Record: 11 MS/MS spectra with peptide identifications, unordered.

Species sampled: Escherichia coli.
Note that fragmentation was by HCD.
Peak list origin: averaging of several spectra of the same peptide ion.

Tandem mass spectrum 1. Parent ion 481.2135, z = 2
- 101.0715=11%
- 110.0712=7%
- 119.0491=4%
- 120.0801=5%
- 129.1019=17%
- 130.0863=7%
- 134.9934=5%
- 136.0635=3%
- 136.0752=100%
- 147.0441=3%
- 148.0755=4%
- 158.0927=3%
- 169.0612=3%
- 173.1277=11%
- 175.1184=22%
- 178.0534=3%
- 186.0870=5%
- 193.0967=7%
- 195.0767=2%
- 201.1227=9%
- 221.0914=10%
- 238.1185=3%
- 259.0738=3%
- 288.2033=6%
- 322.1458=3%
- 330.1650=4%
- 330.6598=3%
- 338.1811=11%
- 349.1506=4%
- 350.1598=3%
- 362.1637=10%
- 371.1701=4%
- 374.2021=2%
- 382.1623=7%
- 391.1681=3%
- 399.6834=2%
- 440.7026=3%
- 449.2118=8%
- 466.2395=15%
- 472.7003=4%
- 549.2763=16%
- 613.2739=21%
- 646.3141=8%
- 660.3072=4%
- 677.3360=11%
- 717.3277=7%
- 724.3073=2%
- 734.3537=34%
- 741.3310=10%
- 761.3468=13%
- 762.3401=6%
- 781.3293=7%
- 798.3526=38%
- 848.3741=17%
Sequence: YGQM(ox)QYR (prob. 99%)
Fragment matches: {"Imm-Q": 101.0715, "Imm-Y": 136.0752, "y1-NH3": 158.0927, "y1": 175.1184, "internal GQ": 186.0870, "a2": 193.0967, "b2": 221.0914, "y2": 338.1811, "b3": 349.1506, "y5++": 371.1701, "y6-NH3++": 391.1681, "y6++": 399.6834, "y3-NH3": 449.2118, "y3": 466.2395, "p-NH3++": 472.7003, "y4-CH4SO": 549.2763, "y4": 613.2739, "y5-CH4SO": 677.3360, "y5-NH3": 724.3073, "y6-CH4SO": 734.3537, "y5": 741.3310, "y6-NH3": 781.3293, "y6": 798.3526}

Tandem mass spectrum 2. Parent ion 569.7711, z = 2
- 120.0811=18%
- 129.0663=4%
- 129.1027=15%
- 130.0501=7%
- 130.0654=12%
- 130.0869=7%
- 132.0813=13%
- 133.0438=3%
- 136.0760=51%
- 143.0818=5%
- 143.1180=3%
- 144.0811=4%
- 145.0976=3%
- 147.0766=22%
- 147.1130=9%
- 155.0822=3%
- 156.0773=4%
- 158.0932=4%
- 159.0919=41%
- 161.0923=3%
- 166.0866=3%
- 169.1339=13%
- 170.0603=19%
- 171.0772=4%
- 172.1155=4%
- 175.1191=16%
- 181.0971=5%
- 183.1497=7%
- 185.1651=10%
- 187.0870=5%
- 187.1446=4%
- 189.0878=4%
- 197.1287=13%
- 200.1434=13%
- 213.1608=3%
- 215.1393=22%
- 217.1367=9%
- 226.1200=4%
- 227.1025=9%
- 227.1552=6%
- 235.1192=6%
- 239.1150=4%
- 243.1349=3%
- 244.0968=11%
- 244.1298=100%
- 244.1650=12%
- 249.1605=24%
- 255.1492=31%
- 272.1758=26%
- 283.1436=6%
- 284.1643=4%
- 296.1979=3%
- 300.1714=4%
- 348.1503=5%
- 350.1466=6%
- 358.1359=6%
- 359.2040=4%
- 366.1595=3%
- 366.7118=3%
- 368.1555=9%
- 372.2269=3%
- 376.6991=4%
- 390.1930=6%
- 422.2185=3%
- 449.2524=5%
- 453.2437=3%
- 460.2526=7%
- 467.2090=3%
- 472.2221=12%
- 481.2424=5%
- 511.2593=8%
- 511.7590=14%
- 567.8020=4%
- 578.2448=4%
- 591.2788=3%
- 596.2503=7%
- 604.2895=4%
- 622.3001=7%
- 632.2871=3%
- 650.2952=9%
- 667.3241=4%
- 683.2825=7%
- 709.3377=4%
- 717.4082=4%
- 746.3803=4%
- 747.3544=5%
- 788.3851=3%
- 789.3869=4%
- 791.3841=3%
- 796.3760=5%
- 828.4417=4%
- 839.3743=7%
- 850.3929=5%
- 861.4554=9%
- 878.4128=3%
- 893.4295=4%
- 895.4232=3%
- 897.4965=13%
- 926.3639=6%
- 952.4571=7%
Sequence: WLETHPMPQ (prob. 99%)
Fragment matches: {"y1-H2O": 129.0663, "y1-NH3": 130.0501, "y1": 147.0766, "Imm-W": 159.0919, "y2-H2O": 226.1200, "y2-NH3": 227.1025, "y2": 244.1298, "a2": 272.1758, "b2": 300.1714, "internal ETH-H2O": 350.1466, "internal HPM": 366.1595, "internal ETH": 368.1555, "internal THPM": 467.2090, "y4": 472.2221, "internal LETH": 481.2424, "b5": 667.3241, "y7": 839.3743, "b7": 895.4232, "y8": 952.4571}

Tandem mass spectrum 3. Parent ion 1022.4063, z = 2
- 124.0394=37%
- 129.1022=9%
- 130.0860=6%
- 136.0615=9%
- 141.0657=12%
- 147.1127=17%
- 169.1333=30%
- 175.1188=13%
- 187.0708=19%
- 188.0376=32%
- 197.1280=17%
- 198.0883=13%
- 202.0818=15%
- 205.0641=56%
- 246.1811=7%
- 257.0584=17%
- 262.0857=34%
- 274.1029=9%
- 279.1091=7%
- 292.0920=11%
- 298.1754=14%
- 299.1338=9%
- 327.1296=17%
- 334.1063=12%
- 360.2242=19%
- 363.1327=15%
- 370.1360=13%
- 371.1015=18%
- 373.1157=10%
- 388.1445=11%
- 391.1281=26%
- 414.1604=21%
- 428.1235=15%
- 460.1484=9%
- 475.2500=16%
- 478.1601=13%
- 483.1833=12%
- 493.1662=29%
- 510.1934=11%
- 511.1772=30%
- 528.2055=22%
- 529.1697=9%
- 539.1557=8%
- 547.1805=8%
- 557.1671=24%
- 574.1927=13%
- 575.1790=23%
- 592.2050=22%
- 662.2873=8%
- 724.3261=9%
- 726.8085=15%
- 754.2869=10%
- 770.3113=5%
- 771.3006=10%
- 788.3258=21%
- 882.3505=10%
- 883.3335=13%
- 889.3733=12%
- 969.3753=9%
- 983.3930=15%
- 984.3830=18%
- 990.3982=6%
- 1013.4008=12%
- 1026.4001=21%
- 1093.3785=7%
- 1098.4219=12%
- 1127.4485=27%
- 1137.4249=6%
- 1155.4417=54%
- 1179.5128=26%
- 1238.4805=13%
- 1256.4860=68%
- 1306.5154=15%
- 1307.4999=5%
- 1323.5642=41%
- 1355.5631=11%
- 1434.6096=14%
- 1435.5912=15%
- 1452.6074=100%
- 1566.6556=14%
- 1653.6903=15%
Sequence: GM(ox)GESNPVTGNTC(gsh)DNVK (prob. 99%)
Fragment matches: {"y1-H2O": 129.1022, "y1-NH3": 130.0860, "b2-CH4SO": 141.0657, "y1": 147.1127, "internal PV-CO": 169.1333, "internal GE": 187.0708, "internal PV": 197.1280, "b3-CH4SO": 198.0883, "internal SN": 202.0818, "b2": 205.0641, "y2": 246.1811, "b3": 262.0857, "internal GES": 274.1029, "internal PVT": 298.1754, "internal SNP": 299.1338, "b4-CH4SO": 327.1296, "internal M(ox)GE": 334.1063, "y3": 360.2242, "a4": 363.1327, "b4-H2O": 373.1157, "internal GESN": 388.1445, "b4": 391.1281, "b5-CH4SO": 414.1604, "b5-H2O": 460.1484, "y4": 475.2500, "b5": 478.1601, "b6-CH4SO": 528.2055, "b6-H2O": 574.1927, "b6-NH3": 575.1790, "b6": 592.2050, "b8-CH4SO": 724.3261, "y11++": 726.8085, "b8-H2O": 770.3113, "b8-NH3": 771.3006, "b8": 788.3258, "y5": 883.3335, "b9": 889.3733, "y6": 984.3830, "p-CH4SO++": 990.3982, "p-H2O++": 1013.4008, "y7": 1098.4219, "y8-H2O": 1137.4249, "y8": 1155.4417, "y9-H2O": 1238.4805, "y9": 1256.4860, "y10": 1355.5631, "y11-H2O": 1434.6096, "y11-NH3": 1435.5912, "y11": 1452.6074, "y12": 1566.6556, "y13": 1653.6903}

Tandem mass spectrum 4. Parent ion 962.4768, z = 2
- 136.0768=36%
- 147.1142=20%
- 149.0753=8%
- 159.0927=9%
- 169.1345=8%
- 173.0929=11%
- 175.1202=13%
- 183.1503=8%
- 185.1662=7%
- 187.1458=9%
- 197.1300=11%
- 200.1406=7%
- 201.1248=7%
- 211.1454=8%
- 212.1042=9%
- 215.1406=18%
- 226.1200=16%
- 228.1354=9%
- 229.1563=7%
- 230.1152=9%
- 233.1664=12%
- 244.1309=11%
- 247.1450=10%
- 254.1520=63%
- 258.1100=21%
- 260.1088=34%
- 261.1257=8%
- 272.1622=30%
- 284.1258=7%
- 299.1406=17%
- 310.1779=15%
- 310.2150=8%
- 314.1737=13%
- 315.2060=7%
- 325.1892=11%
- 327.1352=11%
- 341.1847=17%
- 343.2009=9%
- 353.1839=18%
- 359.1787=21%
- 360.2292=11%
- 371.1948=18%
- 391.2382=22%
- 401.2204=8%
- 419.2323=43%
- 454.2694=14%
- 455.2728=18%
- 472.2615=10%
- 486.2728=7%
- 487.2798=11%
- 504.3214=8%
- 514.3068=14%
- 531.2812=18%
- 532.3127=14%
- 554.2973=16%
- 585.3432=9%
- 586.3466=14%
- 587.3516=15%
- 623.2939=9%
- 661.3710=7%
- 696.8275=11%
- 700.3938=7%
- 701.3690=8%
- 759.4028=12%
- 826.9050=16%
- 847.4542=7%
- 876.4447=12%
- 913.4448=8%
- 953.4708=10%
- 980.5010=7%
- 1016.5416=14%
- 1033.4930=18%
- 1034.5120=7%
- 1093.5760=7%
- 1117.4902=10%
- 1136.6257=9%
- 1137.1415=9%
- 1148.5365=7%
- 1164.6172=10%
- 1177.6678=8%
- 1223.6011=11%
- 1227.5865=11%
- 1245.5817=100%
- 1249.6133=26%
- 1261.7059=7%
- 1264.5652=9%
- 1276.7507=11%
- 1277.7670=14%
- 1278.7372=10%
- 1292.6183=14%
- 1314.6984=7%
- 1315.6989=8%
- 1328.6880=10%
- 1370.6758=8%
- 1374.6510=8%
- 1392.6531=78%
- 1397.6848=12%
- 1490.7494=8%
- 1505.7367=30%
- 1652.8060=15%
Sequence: ATVFIFPDLNTGNTTYK plus a sodium ion in place of a proton (+21.982 Da), site not determined (prob. 99%)
Fragment matches: {"Imm-Y": 136.0768, "y1": 147.1142, "b2": 173.0929, "internal LN-CO": 200.1406, "internal TV": 201.1248, "internal LN": 228.1354, "internal VF": 247.1450, "b3-H2O": 254.1520, "b3": 272.1622, "y2": 310.1779, "internal VFI": 360.2292, "a4": 391.2382, "b4-H2O": 401.2204, "b4": 419.2323, "a5": 504.3214, "b5-H2O": 514.3068, "b5": 532.3127, "y11++": 623.2939, "b6-H2O": 661.3710, "y12++": 696.8275, "y14++": 826.9050, "y15++": 876.4447, "b8": 913.4448, "p-H2O++": 953.4708, "y10": 1148.5365, "y11": 1245.5817, "y12-H2O": 1374.6510, "y12": 1392.6531, "y13": 1505.7367, "y14": 1652.8060}

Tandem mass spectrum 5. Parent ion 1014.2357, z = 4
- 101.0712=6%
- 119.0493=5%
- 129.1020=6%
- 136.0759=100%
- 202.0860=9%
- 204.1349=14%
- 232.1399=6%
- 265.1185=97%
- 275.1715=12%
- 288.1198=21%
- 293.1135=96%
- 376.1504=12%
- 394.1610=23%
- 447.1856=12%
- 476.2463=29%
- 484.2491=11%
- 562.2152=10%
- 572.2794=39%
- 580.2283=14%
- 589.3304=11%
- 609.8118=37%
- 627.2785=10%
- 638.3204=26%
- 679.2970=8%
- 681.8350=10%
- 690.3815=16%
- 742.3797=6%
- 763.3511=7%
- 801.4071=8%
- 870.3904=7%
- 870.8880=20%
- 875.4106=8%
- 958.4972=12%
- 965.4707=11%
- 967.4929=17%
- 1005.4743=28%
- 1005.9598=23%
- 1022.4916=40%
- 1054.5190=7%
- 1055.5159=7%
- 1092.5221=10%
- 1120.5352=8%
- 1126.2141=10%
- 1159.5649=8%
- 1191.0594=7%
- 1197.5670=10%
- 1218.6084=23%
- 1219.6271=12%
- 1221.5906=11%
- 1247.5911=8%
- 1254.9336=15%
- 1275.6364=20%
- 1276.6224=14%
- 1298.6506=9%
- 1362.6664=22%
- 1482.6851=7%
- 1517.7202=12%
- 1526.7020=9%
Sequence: YETADVTLQAATFYTHTKDMQLYSGPVGM(ox)QTLSNAGK (prob. 90%)
Fragment matches: {"Imm-Q": 101.0712, "y1-H2O": 129.1020, "Imm-Y": 136.0759, "internal SN": 202.0860, "y2": 204.1349, "a2": 265.1185, "y3": 275.1715, "internal TAD": 288.1198, "b2": 293.1135, "b3-H2O": 376.1504, "b3": 394.1610, "b4-H2O": 447.1856, "y5": 476.2463, "b5-H2O": 562.2152, "b5": 580.2283, "y6": 589.3304, "y12++": 609.8118, "y13++": 638.3204, "b6": 679.2970, "y14++": 681.8350, "y7": 690.3815, "y8-NH3": 801.4071, "b8-H2O": 875.4106, "y10-CH4SO": 958.4972, "y9": 965.4707, "y10-NH3": 1005.4743, "y10": 1022.4916, "y29+++": 1054.5190, "b10": 1092.5221, "y12": 1218.6084, "y12 isotope": 1219.6271, "b12-NH3": 1247.5911, "y13": 1275.6364, "y13 isotope": 1276.6224, "y14": 1362.6664}

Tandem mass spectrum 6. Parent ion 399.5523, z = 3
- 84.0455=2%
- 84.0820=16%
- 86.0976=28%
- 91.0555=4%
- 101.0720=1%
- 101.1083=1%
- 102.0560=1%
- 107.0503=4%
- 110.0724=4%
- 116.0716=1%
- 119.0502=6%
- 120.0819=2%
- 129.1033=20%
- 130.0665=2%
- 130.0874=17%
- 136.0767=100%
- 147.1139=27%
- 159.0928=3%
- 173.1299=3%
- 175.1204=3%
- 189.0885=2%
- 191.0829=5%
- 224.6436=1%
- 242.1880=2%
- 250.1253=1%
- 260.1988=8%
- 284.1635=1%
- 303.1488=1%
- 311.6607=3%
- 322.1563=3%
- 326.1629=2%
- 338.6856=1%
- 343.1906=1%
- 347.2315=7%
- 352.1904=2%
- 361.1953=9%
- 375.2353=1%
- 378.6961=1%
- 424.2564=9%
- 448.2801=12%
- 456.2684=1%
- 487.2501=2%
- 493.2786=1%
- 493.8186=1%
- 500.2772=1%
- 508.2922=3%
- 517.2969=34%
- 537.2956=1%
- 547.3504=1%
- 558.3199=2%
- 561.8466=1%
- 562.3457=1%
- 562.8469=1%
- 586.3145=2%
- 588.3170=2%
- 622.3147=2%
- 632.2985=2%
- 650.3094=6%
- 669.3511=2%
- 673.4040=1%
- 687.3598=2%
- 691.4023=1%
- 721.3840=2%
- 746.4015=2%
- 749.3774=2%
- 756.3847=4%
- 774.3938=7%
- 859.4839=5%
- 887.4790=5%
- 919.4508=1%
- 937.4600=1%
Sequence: YWRGSVTSLK (prob. 99%)
Fragment matches: {"Imm-K-NH3": 84.0820, "Imm-L/I": 86.0976, "Imm-K": 101.1083, "y1-H2O": 129.1033, "y1-NH3": 130.0874, "Imm-Y": 136.0767, "y1": 147.1139, "Imm-W": 159.0928, "internal TS": 189.0885, "y4++": 224.6436, "y2-H2O": 242.1880, "y2": 260.1988, "a2": 322.1563, "internal WR": 343.1906, "y3": 347.2315, "y8++": 424.2564, "y4": 448.2801, "internal WRGS": 487.2501, "y9-H2O++": 508.2922, "y9++": 517.2969, "y5": 547.3504, "a5": 622.3147, "b5-H2O": 632.2985, "b5": 650.3094, "y7": 691.4023, "a6": 721.3840, "b6": 749.3774, "b8-H2O": 919.4508, "b8": 937.4600}

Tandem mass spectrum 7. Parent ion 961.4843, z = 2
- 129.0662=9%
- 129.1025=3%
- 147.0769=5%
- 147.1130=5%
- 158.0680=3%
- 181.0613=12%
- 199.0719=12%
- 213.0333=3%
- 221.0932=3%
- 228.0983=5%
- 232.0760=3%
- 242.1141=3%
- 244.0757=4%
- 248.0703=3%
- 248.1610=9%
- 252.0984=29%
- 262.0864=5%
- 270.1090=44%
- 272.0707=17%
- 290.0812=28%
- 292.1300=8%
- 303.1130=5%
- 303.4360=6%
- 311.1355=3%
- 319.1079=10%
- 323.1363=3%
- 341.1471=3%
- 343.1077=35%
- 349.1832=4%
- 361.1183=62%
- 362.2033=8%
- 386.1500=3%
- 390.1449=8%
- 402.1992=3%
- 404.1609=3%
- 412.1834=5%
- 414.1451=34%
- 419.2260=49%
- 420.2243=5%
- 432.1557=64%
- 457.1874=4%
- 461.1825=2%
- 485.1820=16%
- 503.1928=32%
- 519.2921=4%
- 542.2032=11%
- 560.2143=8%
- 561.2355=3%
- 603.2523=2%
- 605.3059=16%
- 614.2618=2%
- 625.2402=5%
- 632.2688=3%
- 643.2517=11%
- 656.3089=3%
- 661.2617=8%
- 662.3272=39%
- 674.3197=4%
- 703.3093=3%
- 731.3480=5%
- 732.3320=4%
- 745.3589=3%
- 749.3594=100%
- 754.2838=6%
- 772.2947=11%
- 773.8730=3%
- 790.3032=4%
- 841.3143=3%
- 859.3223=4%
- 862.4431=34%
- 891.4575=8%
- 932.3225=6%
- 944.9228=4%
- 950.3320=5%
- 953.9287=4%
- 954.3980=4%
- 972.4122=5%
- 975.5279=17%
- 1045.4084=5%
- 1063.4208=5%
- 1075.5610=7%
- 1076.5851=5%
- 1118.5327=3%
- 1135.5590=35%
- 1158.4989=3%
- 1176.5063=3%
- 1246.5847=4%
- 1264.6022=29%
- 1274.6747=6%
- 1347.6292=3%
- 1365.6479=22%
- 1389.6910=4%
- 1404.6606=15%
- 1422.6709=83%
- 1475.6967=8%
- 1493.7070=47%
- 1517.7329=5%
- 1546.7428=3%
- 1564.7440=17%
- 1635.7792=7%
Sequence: YGAIQDAQALSEGVVASSR (prob. 90%)
Fragment matches: {"b2": 221.0932, "b3": 292.1300, "y3": 349.1832, "y4": 420.2243, "y5": 519.2921, "y9": 891.4575, "y11": 1075.5610, "b11": 1118.5327, "y13": 1274.6747, "y14": 1389.6910, "y15": 1517.7329}

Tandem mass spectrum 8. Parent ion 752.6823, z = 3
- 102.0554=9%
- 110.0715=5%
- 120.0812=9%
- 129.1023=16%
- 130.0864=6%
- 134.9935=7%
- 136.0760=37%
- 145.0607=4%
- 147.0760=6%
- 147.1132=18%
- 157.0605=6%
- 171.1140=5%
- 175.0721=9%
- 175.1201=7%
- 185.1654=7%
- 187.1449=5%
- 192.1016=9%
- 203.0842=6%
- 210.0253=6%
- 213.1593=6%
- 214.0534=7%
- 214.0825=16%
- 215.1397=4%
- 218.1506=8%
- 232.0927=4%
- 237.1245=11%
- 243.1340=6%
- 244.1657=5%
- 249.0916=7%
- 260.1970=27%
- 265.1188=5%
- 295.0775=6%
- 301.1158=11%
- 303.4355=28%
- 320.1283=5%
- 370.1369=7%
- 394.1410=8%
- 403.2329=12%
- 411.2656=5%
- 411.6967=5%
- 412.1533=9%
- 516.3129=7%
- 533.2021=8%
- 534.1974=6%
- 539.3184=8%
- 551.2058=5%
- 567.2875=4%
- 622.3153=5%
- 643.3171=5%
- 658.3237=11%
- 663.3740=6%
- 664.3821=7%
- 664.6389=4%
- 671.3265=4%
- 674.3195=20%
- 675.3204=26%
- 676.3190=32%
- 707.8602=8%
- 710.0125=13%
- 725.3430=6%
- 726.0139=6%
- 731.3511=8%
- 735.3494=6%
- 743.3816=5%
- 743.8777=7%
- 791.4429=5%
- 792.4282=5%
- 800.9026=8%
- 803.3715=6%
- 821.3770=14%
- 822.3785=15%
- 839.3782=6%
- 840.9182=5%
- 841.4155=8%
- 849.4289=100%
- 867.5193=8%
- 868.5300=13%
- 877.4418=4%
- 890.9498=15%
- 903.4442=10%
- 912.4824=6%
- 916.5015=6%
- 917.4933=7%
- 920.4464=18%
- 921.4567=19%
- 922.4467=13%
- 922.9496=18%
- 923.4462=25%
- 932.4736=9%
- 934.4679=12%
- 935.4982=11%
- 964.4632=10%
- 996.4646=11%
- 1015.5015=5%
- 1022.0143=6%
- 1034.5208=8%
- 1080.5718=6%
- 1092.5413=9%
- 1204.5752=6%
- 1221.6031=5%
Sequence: YTM(ox)M(ox)PWVANWEQELNRR (prob. 90%)
Fragment matches: {"Imm-E": 102.0554, "Imm-Y": 136.0760, "y1": 175.1201, "a2": 237.1245, "b2": 265.1188, "b3-H2O": 394.1410, "b3": 412.1533, "y10++": 658.3237, "y15+++": 664.6389, "y11++": 707.8602, "p-CH4SO+++": 731.3511, "y12++": 800.9026, "y13-NH3++": 840.9182, "y13-NH3++ isotope": 841.4155, "y13++": 849.4289, "y14-CH4SO++": 890.9498, "y14++": 922.9496, "y14++ isotope": 923.4462, "y15-CH4SO++": 964.4632, "y15++": 996.4646}

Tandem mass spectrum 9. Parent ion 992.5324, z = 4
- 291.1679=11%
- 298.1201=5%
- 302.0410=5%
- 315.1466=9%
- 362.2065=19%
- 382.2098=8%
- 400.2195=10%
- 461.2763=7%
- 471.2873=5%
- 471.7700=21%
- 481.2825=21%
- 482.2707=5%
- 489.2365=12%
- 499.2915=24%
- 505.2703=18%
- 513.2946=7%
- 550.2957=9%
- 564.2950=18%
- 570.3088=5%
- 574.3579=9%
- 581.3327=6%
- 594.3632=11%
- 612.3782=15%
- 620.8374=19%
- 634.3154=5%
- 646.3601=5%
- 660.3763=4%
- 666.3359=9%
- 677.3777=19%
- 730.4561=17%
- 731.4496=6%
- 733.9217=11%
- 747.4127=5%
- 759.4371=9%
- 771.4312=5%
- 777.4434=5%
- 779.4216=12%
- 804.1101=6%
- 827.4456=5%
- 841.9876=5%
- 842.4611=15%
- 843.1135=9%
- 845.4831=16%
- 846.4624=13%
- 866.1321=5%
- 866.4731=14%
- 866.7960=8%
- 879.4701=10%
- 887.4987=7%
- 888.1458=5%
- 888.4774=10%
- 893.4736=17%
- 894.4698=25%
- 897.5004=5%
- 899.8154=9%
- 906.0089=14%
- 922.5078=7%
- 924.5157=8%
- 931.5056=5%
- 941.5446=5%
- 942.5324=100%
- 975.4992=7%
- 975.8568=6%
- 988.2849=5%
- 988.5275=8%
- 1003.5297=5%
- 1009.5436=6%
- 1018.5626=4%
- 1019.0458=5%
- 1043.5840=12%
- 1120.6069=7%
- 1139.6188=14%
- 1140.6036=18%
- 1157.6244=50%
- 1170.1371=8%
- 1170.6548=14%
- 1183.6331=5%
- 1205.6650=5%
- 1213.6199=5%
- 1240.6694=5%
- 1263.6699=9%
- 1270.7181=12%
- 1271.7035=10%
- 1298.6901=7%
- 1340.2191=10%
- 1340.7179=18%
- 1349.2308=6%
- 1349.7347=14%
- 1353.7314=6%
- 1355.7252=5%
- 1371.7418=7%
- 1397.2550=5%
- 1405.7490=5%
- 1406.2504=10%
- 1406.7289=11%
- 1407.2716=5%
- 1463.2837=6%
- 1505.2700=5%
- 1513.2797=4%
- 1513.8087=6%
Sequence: WQTHLINPHIILSKEPQGFVADATINTPN(deam)GVLVASGK (prob. 99%)
Fragment matches: {"y3": 291.1679, "b2-NH3": 298.1201, "b2": 315.1466, "y4": 362.2065, "internal ATIN": 400.2195, "y5": 461.2763, "y10++": 471.7700, "internal PN(deam)GVL": 482.2707, "y11-H2O++": 513.2946, "b9++": 564.2950, "y12-H2O++": 570.3088, "y6": 574.3579, "internal PN(deam)GVLV": 581.3327, "b10++": 620.8374, "b5": 666.3359, "b11++": 677.3777, "y8": 730.4561, "y8 isotope": 731.4496, "b12++": 733.9217, "b19+++": 747.4127, "b13++": 777.4434, "b6": 779.4216, "b21+++": 804.1101, "b22+++": 842.4611, "y9": 845.4831, "b23+++": 866.1321, "b23+++ isotope": 866.4731, "b23+++ 2nd isotope": 866.7960, "b7": 893.4736, "b15-NH3++": 897.5004, "b24+++": 899.8154, "b15++": 906.0089, "y10-H2O": 924.5157, "y10": 942.5324, "p-NH3++++": 988.2849, "p-NH3++++ isotope": 988.5275, "b17-H2O++": 1009.5436, "b17++": 1018.5626, "y11": 1043.5840, "b19++": 1120.6069, "y12-H2O": 1139.6188, "y12-NH3": 1140.6036, "y12": 1157.6244, "b20++": 1170.1371, "b20++ isotope": 1170.6548, "b21++": 1205.6650, "b10": 1240.6694, "y13": 1270.7181, "y13 isotope": 1271.7035, "b23++": 1298.6901, "b24-H2O++": 1340.2191, "b24-NH3++": 1340.7179, "b24++": 1349.2308, "b24++ isotope": 1349.7347, "b11": 1353.7314, "y27-NH3++": 1355.7252, "y14": 1371.7418, "b25-NH3++": 1397.2550, "b25++": 1405.7490, "b25++ isotope": 1406.2504, "b25++ 2nd isotope": 1406.7289, "b27++": 1513.2797}

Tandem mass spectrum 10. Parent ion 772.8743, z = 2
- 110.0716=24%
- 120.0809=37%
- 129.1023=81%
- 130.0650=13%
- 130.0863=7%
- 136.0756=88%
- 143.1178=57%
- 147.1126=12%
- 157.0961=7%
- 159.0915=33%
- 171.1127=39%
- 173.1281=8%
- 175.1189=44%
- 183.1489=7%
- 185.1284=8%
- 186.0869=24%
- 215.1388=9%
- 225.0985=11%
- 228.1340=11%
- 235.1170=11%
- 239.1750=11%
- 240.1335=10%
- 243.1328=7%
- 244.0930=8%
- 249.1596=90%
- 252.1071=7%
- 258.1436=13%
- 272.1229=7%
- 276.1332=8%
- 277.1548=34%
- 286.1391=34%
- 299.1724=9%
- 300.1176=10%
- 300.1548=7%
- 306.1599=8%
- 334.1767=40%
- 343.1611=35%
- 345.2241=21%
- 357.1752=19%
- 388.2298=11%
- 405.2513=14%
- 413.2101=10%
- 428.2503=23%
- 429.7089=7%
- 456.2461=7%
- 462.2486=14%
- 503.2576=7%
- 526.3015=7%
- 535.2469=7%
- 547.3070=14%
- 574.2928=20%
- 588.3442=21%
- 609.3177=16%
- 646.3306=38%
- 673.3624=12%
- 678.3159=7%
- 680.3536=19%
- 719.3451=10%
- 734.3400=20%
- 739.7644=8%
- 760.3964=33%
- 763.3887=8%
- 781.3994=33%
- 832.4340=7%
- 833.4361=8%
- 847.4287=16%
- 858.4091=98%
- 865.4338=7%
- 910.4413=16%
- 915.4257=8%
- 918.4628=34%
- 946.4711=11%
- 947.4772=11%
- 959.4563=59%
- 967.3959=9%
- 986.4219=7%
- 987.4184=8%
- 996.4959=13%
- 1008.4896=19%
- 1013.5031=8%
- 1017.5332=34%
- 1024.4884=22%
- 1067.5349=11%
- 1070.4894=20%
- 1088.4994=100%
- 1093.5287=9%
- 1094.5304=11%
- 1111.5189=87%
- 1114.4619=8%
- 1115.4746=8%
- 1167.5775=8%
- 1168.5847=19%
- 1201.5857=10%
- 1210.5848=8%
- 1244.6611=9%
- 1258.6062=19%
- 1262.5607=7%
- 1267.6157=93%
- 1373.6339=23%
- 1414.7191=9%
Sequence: YIGVSN(deam)ETAFGVMR (prob. 99%)
Fragment matches: {"Imm-F": 120.0809, "Imm-Y": 136.0756, "y1": 175.1189, "a2": 249.1596, "internal AFG": 276.1332, "b2": 277.1548, "y2": 306.1599, "b3": 334.1767, "y4": 462.2486, "y5": 609.3177, "y6": 680.3536, "y7-H2O": 763.3887, "y7": 781.3994, "y8": 910.4413}

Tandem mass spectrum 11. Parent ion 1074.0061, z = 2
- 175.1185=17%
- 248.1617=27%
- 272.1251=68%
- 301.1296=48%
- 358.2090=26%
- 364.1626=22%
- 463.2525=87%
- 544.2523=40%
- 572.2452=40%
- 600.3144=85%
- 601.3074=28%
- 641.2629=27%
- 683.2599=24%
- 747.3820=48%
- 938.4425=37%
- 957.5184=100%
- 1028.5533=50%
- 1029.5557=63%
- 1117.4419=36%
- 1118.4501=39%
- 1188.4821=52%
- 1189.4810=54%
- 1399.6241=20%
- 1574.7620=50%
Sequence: DGVYHCLICDAPLFHSQTK (prob. 90%)
Fragment matches: {"y2": 248.1617, "b3": 272.1251, "internal YH": 301.1296, "y3-H2O": 358.2090, "y4": 463.2525, "a5": 544.2523, "b5": 572.2452, "y5": 600.3144, "y5 isotope": 601.3074, "y6": 747.3820, "y16++": 938.4425, "y8": 957.5184, "y9": 1028.5533, "y9 isotope": 1029.5557}